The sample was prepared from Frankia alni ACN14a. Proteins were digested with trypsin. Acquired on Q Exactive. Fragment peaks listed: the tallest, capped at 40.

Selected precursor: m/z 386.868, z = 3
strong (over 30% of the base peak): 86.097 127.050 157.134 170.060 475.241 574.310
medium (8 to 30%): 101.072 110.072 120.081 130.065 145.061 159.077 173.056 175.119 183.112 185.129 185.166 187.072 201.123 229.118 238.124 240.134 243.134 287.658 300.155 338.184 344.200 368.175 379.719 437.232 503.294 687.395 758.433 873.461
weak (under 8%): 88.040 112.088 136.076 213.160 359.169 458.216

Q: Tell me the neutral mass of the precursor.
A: With 1.00728 as the proton mass, (m/z − 1.00728) × 3 = 1157.582 Da.

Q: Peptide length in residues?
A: 10 residues long.

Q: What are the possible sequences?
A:
#1 GDLDALVHYR 99%

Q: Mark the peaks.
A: {"86.10": "imm L/I", "88.04": "imm D", "110.07": "imm H", "112.09": "imm R-NH3", "136.08": "imm Y", "145.06": "a2", "157.13": "int. AL-CO", "159.08": "int. DA-CO", "173.06": "b2", "175.12": "y1", "185.13": "int. AL", "185.17": "int. LV-CO", "187.07": "int. DA", "201.12": "int. DL-CO", "213.16": "int. LV", "229.12": "int. DL", "238.12": "y3^2+", "287.66": "y4^2+", "300.16": "int. LDA", "338.18": "y2", "344.20": "y5^2+", "379.72": "y6^2+", "437.23": "y7^2+", "458.22": "y3-NH3", "475.24": "y3", "574.31": "y4", "687.40": "y5", "758.43": "y6", "873.46": "y7"}

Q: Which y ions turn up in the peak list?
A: y1, y2, y3, y4, y5, y6 and y7.

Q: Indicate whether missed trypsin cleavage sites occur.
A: Zero missed sites.

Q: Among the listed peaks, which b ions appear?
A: b2.